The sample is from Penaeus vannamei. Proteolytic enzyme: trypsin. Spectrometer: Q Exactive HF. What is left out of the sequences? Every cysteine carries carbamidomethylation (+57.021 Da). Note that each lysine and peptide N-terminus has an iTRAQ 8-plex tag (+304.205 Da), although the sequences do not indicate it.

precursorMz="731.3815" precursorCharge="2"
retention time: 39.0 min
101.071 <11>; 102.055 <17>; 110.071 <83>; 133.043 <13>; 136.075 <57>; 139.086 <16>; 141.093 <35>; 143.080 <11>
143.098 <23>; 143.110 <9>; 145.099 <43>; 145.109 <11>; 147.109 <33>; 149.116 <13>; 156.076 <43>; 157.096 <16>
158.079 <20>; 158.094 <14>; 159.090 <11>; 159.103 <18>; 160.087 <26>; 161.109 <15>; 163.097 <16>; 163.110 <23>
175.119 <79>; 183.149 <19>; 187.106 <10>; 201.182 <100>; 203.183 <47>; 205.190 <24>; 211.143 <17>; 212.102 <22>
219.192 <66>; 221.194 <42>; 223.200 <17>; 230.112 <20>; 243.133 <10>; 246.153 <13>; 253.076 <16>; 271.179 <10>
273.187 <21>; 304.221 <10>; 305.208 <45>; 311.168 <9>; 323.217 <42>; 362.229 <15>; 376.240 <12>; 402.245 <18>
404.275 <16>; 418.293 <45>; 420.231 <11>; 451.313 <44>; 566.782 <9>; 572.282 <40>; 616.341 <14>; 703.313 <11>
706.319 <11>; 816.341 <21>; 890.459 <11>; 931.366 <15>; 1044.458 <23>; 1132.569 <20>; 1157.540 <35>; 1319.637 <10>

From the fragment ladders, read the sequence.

A neutral mass of 1460.748 Da follows from the precursor at m/z 731.3815 with charge 2+.

Stepping through the y ions from the C-terminus, beginning from water plus a proton (19.018):
y1 175.119: +156.101 = R
y2 246.153: +71.034 = A
y4 572.282: +326.129 = a gap consistent with Y + Y
y6 816.341: +244.059 = tentatively D + E, order unknown
y7 931.366: +115.025 = D
y8 1044.458: +113.092 = L/I
Gap between the last y ion and the whole peptide (MH+): 417.30 = L/I with the terminal +304.21

b ladder from the N-terminus, baseline proton = 1.007:
b1 418.293: +417.286 = L/I with the terminal +304.21
b? 890.459: +472.166 = an unresolved gap

Together the steps give LLD[244.059][326.129]AR, with each open stretch written as its mass. Leu and Ile weigh the same, so both are written L.

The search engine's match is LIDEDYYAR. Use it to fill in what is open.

ED accounts for the 244.059 gap (calc. 244.070).
YY accounts for the 326.129 gap (calc. 326.127).
Calculated mass 1460.745 Da; observed 1460.748 Da.

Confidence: very high, 99%
Matched peaks:
102.055	E immonium
136.075	Y immonium
158.094	y1-NH3+
175.119	y1+
246.153	y2+
305.208	whole tag
418.293	b1+
572.282	y4+
816.341	y6+
890.459	b5+
931.366	y7+
1044.458	y8+